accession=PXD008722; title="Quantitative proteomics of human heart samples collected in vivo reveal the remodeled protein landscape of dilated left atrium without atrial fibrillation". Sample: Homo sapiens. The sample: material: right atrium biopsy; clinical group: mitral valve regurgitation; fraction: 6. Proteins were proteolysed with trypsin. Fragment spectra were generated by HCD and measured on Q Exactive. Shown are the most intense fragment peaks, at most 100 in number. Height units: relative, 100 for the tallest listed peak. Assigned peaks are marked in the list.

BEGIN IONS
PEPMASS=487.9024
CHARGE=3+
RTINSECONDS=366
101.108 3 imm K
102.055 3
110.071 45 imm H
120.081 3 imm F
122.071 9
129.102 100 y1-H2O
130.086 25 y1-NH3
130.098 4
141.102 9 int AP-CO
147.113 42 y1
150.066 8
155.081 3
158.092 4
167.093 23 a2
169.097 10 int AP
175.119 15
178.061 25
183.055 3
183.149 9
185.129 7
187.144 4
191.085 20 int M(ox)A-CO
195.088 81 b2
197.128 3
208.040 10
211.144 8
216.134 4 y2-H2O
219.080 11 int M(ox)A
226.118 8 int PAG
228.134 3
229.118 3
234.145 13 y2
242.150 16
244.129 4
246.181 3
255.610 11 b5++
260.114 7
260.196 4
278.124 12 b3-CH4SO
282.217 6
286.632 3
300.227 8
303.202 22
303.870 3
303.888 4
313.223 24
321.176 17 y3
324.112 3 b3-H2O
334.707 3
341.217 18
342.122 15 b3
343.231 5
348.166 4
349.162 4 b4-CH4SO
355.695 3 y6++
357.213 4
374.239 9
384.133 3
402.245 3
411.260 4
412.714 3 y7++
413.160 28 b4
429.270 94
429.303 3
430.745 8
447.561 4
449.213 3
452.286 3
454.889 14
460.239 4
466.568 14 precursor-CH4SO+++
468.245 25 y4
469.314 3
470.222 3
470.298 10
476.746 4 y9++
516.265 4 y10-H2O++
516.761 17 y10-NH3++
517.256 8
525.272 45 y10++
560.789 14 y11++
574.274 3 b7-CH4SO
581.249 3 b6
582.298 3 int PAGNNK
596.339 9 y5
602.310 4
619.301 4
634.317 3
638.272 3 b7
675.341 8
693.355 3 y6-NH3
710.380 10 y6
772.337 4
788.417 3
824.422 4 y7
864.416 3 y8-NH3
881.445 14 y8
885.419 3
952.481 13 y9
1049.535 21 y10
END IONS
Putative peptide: GHM(ox)APAGNNKFSSK
Estimated probability: 99%
Runners-up: none
Modified residues: oxidation on M3
Molecular formula: C61H96N20O20S
Calculated mass: 1460.6830 Da
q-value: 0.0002
Species: Homo sapiens
Observed mass: 1460.685 Da